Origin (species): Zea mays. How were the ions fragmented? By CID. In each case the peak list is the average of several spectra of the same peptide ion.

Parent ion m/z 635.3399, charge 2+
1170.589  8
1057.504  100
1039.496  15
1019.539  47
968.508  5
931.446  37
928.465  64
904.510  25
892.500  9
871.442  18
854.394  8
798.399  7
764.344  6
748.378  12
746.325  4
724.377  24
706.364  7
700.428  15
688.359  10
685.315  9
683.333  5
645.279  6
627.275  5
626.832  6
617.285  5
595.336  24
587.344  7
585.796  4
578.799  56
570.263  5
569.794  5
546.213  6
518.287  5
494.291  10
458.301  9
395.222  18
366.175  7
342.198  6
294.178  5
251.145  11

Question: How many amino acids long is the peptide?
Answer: Length: 11 residues.

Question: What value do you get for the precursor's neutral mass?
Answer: From (m/z − 1.00728) × 2 we get 1268.665 Da.

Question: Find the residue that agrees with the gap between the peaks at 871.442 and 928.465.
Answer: The spacing of 57.023 matches glycine (G), whose residue mass is 57.021.

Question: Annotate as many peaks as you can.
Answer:
- y(2)+ +FK, 294.178
- y(3)+ +T, 395.222
- y(4)+ +V, 494.291
- y(5)+ +T, 595.336
- y(6)+ +E, 724.377
- y(7)+ +F, 871.442
- y(8)+ +G, 928.465
- y(9)+ +E, 1057.504
- y(10)+ +I, 1170.589
- y(10)++, 585.796
- b(3)+ +VIE, 342.198
- y(6)-H2O+, 706.364
- y(9)-H2O+, 1039.496

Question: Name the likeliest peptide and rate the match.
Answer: VIEGFETVTFK [near certain]

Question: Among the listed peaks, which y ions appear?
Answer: y2, y3, y4, y5, y6, y7, y8, y9 and y10.

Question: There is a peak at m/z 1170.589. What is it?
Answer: The ion observed at m/z 1170.589 is y(10)+. It represents the last 10 residues (IEGFETVTFK), charge 1+.